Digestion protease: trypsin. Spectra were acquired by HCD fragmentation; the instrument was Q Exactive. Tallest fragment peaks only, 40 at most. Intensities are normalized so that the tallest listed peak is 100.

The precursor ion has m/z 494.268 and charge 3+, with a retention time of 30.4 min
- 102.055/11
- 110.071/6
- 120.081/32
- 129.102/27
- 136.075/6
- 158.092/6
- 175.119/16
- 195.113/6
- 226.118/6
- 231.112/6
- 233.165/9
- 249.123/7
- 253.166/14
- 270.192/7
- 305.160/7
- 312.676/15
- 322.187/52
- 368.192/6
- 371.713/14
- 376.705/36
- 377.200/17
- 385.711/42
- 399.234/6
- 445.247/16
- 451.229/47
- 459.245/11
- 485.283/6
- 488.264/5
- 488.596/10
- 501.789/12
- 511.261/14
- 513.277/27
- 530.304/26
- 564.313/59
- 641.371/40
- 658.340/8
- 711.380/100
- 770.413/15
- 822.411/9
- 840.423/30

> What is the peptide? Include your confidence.
LRENKEFLEFR
Probability correct: 99%

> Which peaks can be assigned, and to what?
711.380 y5 | 564.313 y4 | 322.187 y2 | 451.229 y3 | 385.711 b6²⁺ | 641.371 b5 | 376.705 b6-H2O²⁺ | 120.081 imm(F) | 840.423 y6 | 513.277 b4 | 377.200 b6-NH3²⁺ | 175.119 y1 | 770.413 b6 | 312.676 b5-NH3²⁺ | 253.166 b2-NH3 | 102.055 imm(E) | 459.245 b7²⁺ | 488.596 p-NH3³⁺ | 822.411 y6-H2O | 270.192 b2 | 305.160 y2-NH3 | 226.118 y3²⁺ | 158.092 y1-NH3 | 485.283 a4 | 399.234 b3 | 488.264 p-H2O³⁺

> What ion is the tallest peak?
m/z 711.380 is assigned as y5, that is, the last 5 residues (FLEFR), charge 1+.

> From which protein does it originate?
Protein NipSnap homolog 2 (NIPSNAP2, O75323), residues 144 to 154.

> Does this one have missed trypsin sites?
2, on the C-terminal side of R2 and K5.